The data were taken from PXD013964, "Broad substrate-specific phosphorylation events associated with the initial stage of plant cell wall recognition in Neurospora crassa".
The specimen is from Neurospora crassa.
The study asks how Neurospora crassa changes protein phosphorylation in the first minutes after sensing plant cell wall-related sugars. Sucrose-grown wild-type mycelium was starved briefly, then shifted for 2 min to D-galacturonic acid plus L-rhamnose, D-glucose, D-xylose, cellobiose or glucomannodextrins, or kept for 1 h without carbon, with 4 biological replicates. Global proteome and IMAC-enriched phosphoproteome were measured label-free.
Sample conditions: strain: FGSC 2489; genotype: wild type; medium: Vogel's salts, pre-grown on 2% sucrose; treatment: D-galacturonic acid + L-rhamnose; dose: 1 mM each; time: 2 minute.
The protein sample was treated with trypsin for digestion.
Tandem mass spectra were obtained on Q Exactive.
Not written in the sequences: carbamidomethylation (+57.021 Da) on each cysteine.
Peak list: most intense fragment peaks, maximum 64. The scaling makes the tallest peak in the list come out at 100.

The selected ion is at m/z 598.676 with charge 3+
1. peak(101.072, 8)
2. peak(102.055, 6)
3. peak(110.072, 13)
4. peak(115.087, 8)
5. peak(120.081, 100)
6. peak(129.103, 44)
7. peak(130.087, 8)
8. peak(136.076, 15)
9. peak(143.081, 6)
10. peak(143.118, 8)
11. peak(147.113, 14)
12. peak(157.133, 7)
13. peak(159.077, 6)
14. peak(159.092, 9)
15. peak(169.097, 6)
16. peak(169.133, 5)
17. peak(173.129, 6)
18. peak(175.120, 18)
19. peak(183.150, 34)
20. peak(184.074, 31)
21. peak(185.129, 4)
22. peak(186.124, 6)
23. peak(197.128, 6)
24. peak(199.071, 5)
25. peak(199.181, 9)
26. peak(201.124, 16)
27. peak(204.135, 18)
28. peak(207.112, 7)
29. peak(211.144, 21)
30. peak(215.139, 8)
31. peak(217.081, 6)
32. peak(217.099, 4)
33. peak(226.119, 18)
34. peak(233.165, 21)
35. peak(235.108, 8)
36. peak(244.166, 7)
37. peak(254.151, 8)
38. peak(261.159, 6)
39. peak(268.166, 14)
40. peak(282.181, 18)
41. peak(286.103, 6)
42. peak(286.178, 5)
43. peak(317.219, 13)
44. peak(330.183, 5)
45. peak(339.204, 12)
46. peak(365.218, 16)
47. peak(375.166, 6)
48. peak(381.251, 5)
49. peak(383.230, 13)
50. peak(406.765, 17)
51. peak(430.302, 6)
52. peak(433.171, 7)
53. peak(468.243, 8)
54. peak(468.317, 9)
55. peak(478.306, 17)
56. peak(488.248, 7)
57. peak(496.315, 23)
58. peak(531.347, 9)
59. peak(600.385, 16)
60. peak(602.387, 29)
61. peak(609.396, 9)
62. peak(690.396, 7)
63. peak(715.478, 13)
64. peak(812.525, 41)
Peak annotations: 102.055 -> Imm-E; 120.081 -> Imm-F; 129.103 -> y1-H2O; 130.087 -> y1-NH3; 147.113 -> y1; 186.124 -> y2-H2O; 204.135 -> y2; 233.165 -> a2; 261.159 -> b2; 268.166 -> internal-LAT-H2O; 282.181 -> internal-ALP; 286.178 -> internal-LAT; 317.219 -> y3; 330.183 -> b3-H2O; 383.230 -> internal-PLAT; 406.765 -> y8++; 430.302 -> y4; 496.315 -> internal-PLATL; 531.347 -> y5; 602.387 -> y6; 609.396 -> internal-PLATLI; 715.478 -> y7; 812.525 -> y8
Putative peptide: LFSESFSALPLATLIGK (prob. 0.99)
Modified residues: none; Share of listed intensity explained: 51%; From protein: Serine/threonine-protein phosphatase (ppt-1, Q1K4R9); Protein's organism: Neurospora crassa; Residues the ladder does not order: L1-F2, S3-L9